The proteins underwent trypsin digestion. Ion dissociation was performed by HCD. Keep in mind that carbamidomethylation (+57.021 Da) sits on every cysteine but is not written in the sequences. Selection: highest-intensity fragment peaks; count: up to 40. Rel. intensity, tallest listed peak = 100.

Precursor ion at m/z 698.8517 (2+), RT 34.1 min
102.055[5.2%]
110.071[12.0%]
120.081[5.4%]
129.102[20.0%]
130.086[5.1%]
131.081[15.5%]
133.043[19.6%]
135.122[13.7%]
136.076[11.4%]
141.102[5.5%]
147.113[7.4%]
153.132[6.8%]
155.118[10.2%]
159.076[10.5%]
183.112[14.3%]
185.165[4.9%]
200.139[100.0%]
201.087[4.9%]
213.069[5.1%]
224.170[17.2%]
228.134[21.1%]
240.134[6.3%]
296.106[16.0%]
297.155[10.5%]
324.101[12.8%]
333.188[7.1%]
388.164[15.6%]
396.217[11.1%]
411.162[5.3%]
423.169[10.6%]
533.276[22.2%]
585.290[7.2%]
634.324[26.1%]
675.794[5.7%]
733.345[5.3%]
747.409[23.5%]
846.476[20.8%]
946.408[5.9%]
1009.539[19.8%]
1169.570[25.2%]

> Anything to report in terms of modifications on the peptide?
Yes, it bears a heavy SILAC label on K12.

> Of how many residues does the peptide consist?
Residues: 12.

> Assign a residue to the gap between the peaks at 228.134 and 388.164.
gap=160.030; residue=cysteine (C) with carbamidomethylation; residue mass=160.031

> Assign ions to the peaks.
imm. H: 110.07
imm. C(cam): 133.04
y1-H2O: 135.12
imm. Y: 136.08
y1: 153.13
a2: 200.14
y2: 224.17
b2: 228.13
internal CY-CO: 296.11
internal CY: 324.10
b3: 388.16
y4: 396.22
internal THGD: 411.16
internal CYV: 423.17
y5: 533.28
y10^2+: 585.29
y6: 634.32
y7: 747.41
y8: 846.48
y9: 1009.54
y10: 1169.57

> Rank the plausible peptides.
NICYVITHGDAK[+6.0201] (confidence 0.99)

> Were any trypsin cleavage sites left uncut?
Missed cleavages: none.

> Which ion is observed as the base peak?
Ion a2 is the peak at m/z 200.139: the first 2 residues (NI), charge 1+, minus CO.

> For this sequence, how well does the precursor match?
We calculate m/z 698.8529, so the error is -1.7 ppm.